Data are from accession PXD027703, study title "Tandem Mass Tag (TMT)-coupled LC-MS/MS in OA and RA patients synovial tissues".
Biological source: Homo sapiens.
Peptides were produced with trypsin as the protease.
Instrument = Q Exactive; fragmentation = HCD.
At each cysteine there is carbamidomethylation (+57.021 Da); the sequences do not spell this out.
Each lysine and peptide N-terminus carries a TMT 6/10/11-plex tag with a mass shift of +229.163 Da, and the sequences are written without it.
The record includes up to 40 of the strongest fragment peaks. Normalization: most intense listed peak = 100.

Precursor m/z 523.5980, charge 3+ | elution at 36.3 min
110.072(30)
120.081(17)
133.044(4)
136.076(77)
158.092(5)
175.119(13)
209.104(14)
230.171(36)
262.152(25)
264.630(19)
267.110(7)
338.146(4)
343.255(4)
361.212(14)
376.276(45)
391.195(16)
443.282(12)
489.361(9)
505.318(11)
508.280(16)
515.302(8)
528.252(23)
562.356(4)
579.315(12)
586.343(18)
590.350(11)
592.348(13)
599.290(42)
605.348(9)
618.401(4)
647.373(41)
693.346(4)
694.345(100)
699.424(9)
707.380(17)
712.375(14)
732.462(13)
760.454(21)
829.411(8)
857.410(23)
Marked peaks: 110.072 immonium H | 120.081 immonium F | 136.076 immonium Y | 158.092 y1-NH3 | 175.119 y1 | 209.104 internal AH | 230.171 intact tag | 262.152 y2 | 264.630 y4++ | 267.110 internal HE | 338.146 internal AHE | 361.212 b1 | 391.195 y3 | 508.280 b2 | 528.252 y4 | 579.315 b3 | 599.290 y5 | 694.345 b4 | 712.375 y6 | 829.411 a5 | 857.410 b5
Interpretation: MFADYLAHESR
Confidence: 0.99
Modified residues: only the fixed ones | Mass error: +4.2 ppm | Explained intensity: 67% | Bonds covered: 10 of 10 | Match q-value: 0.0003 | From protein: Coatomer subunit epsilon (COPE, O14579) | Taxon: Homo sapiens | Neutral mass: 1567.772 Da | Order taken from the database: none